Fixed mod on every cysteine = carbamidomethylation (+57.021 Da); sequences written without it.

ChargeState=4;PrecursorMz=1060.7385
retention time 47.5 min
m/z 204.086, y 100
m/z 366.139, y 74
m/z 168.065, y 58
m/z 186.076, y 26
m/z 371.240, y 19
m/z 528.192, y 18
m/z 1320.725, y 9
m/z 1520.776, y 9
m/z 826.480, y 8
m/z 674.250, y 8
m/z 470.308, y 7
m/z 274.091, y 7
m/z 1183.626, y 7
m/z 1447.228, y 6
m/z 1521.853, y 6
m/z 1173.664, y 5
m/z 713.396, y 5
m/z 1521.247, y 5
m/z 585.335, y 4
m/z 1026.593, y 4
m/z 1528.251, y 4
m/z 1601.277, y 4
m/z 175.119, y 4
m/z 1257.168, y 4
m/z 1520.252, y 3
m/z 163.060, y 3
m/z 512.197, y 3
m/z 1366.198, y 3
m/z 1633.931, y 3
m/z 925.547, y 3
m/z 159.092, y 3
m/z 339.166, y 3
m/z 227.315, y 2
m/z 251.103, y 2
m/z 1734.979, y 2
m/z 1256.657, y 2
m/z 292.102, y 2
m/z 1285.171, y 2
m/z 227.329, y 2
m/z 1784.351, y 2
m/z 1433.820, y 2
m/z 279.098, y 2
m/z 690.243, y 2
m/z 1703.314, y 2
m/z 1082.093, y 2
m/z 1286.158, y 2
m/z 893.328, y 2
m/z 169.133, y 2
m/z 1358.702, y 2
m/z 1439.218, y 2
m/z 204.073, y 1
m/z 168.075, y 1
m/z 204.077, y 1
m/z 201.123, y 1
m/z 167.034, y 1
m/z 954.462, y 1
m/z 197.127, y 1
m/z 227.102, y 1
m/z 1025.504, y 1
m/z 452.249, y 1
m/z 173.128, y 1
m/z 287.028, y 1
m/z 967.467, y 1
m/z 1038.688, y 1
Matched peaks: ox HexNAc-2H2O (168.07); VP-CO internal (169.13); LS-CO internal (173.13); y1 (175.12); ox HexNAc-H2O (186.08); VP internal (197.13); LS internal (201.12); ox HexNAc (204.09); ox HexHexNAc (366.14); y3 (371.24); y4 (470.31); ox HexHexNAcFuc (512.20); ox Hex2HexNAc (528.19); y5 (585.34); y6 (713.40); y7 (826.48); y8 (925.55); y9 (1026.59); Y0(2+) (1082.09); y10 (1173.66); Y1(2+) (1183.63); Y1+Fuc(2+) (1256.66); Y1+Fuc(2+)+i (1257.17); Y2(2+) (1285.17); y11 (1320.73); Y3(2+) (1366.20); y12 (1433.82); Y4(2+) (1447.23); Y5(2+) (1528.25); y14 (1633.93); y15 (1734.98)
Putative IDs:
1) VSNQTLSLFFTVLQDVPVR with an N-glycan of about 2077 Da, composition not settled - high, 90%

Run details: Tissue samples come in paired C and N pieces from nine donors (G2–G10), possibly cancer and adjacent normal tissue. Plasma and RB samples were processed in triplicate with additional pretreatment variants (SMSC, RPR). Sample conditions: material: plasma. The peptides come from proteins digested with trypsin. Frag. method: HCD.